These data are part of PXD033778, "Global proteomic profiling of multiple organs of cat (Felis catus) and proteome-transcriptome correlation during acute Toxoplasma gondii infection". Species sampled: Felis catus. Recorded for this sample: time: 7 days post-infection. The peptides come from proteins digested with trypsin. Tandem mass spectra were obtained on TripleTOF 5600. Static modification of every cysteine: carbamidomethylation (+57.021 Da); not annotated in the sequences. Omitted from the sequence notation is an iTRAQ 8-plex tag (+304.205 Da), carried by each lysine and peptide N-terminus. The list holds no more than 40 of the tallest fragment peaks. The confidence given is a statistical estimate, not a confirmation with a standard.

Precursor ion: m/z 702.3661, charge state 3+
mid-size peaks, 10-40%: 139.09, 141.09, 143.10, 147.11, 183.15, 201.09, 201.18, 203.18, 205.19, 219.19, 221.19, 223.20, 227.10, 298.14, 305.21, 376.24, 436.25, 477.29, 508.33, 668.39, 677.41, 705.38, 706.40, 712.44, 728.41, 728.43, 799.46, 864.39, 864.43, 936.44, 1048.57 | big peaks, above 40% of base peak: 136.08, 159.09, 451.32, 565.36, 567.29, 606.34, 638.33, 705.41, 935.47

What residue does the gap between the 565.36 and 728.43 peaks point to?
That is a gap of 163.07, so it matches tyrosine (Y) (residue mass 163.06).

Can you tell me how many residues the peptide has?
The peptide has 14 residues.

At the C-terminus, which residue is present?
Lysine, written K.

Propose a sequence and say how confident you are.
MMAPEALAEEYGGK, probability 99%

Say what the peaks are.
136.08 -> immonium Y | 298.14 -> internal APE | 436.25 -> b1 | 451.32 -> y1 | 565.36 -> y3 | 567.29 -> b2 | 638.33 -> b3 | 728.43 -> y4 | 864.43 -> b5 | 935.47 -> b6 | 1048.57 -> b7

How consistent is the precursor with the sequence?
From the calculated m/z, 702.3671, an error of -1.4 ppm follows.

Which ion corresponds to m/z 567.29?
Peak at m/z 567.29, assigned b2: the first 2 residues (MM), charge 1+.